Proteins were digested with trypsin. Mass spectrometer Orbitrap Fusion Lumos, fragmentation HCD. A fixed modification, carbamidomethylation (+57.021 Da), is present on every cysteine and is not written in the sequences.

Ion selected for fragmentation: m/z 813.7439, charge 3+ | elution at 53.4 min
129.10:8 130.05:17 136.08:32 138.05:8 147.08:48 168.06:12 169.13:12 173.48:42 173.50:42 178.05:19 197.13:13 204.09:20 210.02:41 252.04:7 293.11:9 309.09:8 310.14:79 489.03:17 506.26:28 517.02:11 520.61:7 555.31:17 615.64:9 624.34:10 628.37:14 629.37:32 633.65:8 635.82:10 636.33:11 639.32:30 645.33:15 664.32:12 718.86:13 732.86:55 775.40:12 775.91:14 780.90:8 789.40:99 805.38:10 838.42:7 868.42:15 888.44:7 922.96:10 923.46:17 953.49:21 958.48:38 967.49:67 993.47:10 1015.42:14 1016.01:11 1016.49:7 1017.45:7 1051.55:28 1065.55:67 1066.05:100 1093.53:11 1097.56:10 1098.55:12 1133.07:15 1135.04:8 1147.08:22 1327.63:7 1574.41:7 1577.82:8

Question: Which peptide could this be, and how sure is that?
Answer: RPTEQQQPQPHHIPTSAPVYQ
Reliability: secure

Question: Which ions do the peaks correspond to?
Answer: 130.05 = y(1)-NH3, 136.08 = Y immonium, 147.08 = y(1), 169.13 = int PV-CO, 197.13 = int PV, 293.11 = y(2)-NH3, 310.14 = y(2), 506.26 = y(4), 664.32 = y(6), 732.86 = b(12) 2+, 780.90 = b(13)-NH3 2+, 789.40 = b(13) 2+, 868.42 = b(7), 888.44 = b(15) 2+, 922.96 = b(16)-H2O 2+, 923.46 = b(16)-NH3 2+, 958.48 = y(9)-NH3, 967.49 = b(17) 2+, 1016.01 = b(18) 2+, 1065.55 = b(19) 2+, 1066.05 = b(19) 2+ 13C, 1093.53 = b(9), 1133.07 = y(20)-H2O 2+, 1147.08 = b(20) 2+, 1327.63 = b(11), 1577.82 = b(13)

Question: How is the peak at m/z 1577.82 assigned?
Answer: Assignment for m/z 1577.82: b(13), i.e. the first 13 residues (RPTEQQQPQPHHI), charge 1+.

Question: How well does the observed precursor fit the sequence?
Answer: Theoretical m/z = 813.7436, thus error = +0.3 ppm.